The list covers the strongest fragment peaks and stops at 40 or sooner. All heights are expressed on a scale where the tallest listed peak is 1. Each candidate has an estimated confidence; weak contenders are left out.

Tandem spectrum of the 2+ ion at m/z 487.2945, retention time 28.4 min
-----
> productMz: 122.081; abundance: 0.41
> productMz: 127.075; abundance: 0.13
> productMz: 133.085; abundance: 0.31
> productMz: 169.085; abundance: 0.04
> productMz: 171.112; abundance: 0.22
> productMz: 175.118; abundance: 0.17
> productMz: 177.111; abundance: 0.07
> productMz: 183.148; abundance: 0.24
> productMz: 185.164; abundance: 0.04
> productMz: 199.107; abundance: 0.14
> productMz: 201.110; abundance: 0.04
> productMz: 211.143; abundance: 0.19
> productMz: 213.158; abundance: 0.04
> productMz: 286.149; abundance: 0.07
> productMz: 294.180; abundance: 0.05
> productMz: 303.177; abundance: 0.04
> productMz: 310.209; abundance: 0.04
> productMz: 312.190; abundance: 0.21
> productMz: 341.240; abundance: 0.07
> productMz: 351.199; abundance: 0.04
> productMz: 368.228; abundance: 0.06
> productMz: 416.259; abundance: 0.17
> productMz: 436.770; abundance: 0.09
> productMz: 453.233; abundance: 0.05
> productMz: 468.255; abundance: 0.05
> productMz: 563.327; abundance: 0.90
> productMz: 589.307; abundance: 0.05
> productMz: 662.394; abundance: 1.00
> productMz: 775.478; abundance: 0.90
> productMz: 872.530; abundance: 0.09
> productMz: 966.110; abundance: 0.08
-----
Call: TPLVFIQR
ID confidence: 99%
Modified residues: none
Chemical formula: C46H76N12O11
Matched intensity: 77%
Bond coverage: 7 of 7
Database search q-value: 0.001
Species: Spironucleus salmonicida
Neutral mass: 972.574 Da
Ions assigned:
662.39 → y5
563.33 → y4
775.48 → y6
183.15 → internal PL-28
171.11 → a2
312.19 → b3
211.14 → internal PL
416.26 → y3
175.12 → y1
199.11 → b2
436.77 → y7(2+)
872.53 → y7
286.15 → y2-17
294.18 → b3-18
303.18 → y2
185.16 → internal LV-28
310.21 → internal PLV
213.16 → internal LV

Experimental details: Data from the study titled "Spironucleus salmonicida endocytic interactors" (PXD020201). Taxon: Spironucleus salmonicida. Experimental condition: extract: native anti-HA co-immunoprecipitation eluate. Enzyme: trypsin. Recorded on Orbitrap Fusion Lumos.